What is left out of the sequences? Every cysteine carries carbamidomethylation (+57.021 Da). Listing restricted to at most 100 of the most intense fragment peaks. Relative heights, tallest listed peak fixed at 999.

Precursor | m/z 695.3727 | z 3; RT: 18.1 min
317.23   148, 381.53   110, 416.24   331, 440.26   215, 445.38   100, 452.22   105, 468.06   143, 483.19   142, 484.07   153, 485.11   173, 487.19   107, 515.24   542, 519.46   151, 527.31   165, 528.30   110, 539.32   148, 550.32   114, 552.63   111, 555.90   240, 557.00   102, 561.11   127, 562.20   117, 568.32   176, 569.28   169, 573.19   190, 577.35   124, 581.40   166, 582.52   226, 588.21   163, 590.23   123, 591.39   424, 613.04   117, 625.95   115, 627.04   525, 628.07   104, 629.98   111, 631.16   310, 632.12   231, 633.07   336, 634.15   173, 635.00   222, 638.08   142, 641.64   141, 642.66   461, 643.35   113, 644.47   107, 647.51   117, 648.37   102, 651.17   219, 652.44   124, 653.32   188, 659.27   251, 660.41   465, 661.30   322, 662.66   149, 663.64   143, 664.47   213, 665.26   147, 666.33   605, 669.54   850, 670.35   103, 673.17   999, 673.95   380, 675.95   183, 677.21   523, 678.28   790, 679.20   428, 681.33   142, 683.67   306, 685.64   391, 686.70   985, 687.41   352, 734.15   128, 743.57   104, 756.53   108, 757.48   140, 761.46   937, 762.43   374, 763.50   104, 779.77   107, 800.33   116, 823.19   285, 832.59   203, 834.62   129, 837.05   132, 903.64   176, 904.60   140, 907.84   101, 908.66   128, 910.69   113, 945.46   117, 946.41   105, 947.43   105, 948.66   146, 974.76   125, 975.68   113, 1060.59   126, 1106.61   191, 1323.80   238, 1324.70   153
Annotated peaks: 440.26 is y4; 527.31 is y5 +S; 664.47 is y6 +H; 761.46 is y7 +P; 832.59 is y8 +A; 903.64 is y9 +A; 416.24 is y13+++; 568.32 is b5; 555.90 is b11++; 591.39 is b12++ +A; 627.04 is b13++ +A; 1323.80 is b14 +A; 662.66 is b14++; 823.19 is b17++ +PHS; 550.32 is b5-H2O; 762.43 is y7 isotope; 1324.70 is b14 isotope
Hits:
- RNPLSPSSSLAAAAPHSPPAR [99%]
Mods: none
Molecular formula: C89H146N30O28
Mass error: +1.9 ppm
Share of listed intensity explained: 21%
Backbone bonds with an ion: 9 of 20
Measured neutral mass: 2083.096 Da

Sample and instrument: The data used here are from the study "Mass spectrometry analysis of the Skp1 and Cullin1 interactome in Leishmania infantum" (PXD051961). Biological source: Leishmania infantum. Experimental condition: material: promastigote cells; genotype: 3xmyc-mCherry::SKP1 tagged; treatment: anti-myc pull-down, bait SKP1; extract: anti-myc immunoprecipitate, on-bead tryptic digest. Proteins were cut into peptides with trypsin. Fragmentation: CID; instrument: LTQ Orbitrap Velos. Fragments were measured at unit resolution, so match them within 0.5 m/z.